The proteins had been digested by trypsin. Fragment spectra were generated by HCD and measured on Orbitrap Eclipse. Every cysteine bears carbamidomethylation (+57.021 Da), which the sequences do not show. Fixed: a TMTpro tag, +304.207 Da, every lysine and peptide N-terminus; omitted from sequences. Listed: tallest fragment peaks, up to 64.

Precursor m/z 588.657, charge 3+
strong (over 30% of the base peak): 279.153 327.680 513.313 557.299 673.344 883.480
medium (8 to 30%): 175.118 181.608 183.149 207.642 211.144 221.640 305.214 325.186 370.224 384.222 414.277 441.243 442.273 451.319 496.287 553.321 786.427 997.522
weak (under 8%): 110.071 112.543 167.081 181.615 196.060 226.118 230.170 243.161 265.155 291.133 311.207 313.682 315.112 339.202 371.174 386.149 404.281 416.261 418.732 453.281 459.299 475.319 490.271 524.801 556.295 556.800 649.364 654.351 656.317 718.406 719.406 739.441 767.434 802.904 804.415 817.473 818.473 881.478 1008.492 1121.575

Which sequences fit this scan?
HDPLNPLCPGAIR
Reliability: 99%
Runners-up: none in contention

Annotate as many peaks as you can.
110.071: Imm-H, 175.118: y1, 183.149: int(PL-CO), 211.144: int(PL), 221.640: b1^2+, 226.118: int(PGA), 279.153: b2^2+, 305.214: cleaved tag, 315.112: int(CPG), 325.186: int(PLN), 327.680: b3^2+, 339.202: int(PGAI), 371.174: int(PLC), 384.222: b4^2+, 386.149: int(CPGA), 414.277: a1, 416.261: y4, 441.243: b5^2+, 442.273: b1, 496.287: y5-NH3, 513.313: y5, 557.299: b2, 654.351: b3, 656.317: y6-NH3, 673.344: y6, 739.441: a4, 767.434: b4, 786.427: y7, 881.478: b5, 883.480: y8, 997.522: y9

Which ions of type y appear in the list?
y1, y4, y5, y6, y7, y8 and y9.

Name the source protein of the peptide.
Galactose-1-phosphate uridylyltransferase (GALT, P07902), residues 68 to 80.

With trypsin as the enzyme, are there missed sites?
Missed cleavages: none.